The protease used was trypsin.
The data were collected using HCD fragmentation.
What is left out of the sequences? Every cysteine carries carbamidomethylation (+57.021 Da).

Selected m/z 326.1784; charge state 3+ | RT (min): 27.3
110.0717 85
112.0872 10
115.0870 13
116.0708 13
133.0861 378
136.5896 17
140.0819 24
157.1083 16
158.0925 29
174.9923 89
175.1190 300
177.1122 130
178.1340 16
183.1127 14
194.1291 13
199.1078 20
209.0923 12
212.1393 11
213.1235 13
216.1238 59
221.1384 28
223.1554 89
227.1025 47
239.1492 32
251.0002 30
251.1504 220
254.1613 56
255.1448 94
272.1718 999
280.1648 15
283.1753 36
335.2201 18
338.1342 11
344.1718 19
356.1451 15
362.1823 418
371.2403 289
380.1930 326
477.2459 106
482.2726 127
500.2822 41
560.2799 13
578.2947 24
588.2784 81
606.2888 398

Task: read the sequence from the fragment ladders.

For the precursor at m/z 326.1784 in charge state 3+, the neutral mass is 975.513 Da.

y series, C-terminal residue first, counted from water plus a proton (19.018):
y1 175.1190: +156.1012 = R
y2 272.1718: +97.0528 = P
y3 371.2403: +99.0685 = V
y4 500.2822: +129.0419 = E
MH+ exceeds the last y ion by 476.24, corresponding to a gap that this step does not resolve

b series (read from the N-terminus; start 1.007, a proton):
b2 251.1504: +250.1431 = possibly H + L/I (order not shown)
b3 380.1930: +129.0426 = E
b4 477.2459: +97.0529 = P
b5 606.2888: +129.0429 = E
Whole peptide (MH+, less water) minus the last b ion: 352.22 = a gap that this step does not resolve

So far the sequence reads [250.1431]EPEVPR, with masses in place of the unread parts.

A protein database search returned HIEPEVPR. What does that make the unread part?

The gap of 250.1431 is HI, calculated 250.143.
Whole peptide: calculated 975.514 Da, measured 975.513.

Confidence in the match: 99%
Assigned peaks: 175.1190 (y1+), 272.1718 (y2+), 136.5896 (y2++), 371.2403 (y3+), 500.2822 (y4+), 251.1504 (b2+), 380.1930 (b3+), 477.2459 (b4+), 606.2888 (b5+), 157.1083 (y1-H2O+), 158.0925 (y1-NH3+), 254.1613 (y2-H2O+), 255.1448 (y2-NH3+), 482.2726 (y4-H2O+), 362.1823 (b3-H2O+), 588.2784 (b5-H2O+), 223.1554 (a2+), 578.2947 (a5+), 199.1078 (int. EP-CO), 209.0923 (int. EP-H2O), 227.1025 (int. EP), 338.1342 (int. EPE-H2O), 356.1451 (int. EPE), 110.0717 (H immonium), 112.0872 (R-NH3 immonium)